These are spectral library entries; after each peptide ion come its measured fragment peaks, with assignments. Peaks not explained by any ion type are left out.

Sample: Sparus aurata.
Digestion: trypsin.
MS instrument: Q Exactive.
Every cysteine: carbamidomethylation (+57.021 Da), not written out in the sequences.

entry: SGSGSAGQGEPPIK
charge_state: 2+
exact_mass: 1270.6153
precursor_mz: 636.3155
454.30 : 100 y4
825.45 : 34 y8
129.10 : 28 y1-H2O
147.11 : 22 y1
640.37 : 17 y6
145.06 : 16 b2
130.09 : 14 y1-NH3
896.48 : 14 y9
214.08 : 13 b3-H2O
357.25 : 11 y3
101.07 : 10 immonium Q
429.17 : 9 b6-H2O
983.51 : 9 y10
271.10 : 8 b4-H2O
436.29 : 8 y4-H2O
232.09 : 8 b3
751.40 : 7 y7-NH3
358.14 : 7 b5-H2O
1040.54 : 6 y11
186.09 : 6 internal GQ
308.20 : 6 internal PPI
768.43 : 6 y7
289.11 : 5 b4
102.06 : 5 immonium E
117.07 : 5 a2
Confidence in the match: 0.99

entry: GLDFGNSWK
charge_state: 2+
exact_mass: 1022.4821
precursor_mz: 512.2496
86.10 : 100 immonium L/I
143.12 : 80 a2
171.11 : 24 b2
120.08 : 20 immonium F
853.38 : 14 y7
129.10 : 12 y1-H2O
591.29 : 12 y5
147.11 : 12 y1
84.08 : 9 immonium K-NH3
286.14 : 9 b3
738.35 : 8 y6
130.09 : 6 y1-NH3
88.04 : 6 immonium D
159.09 : 4 immonium W
420.22 : 4 y3
Confidence in the match: 0.99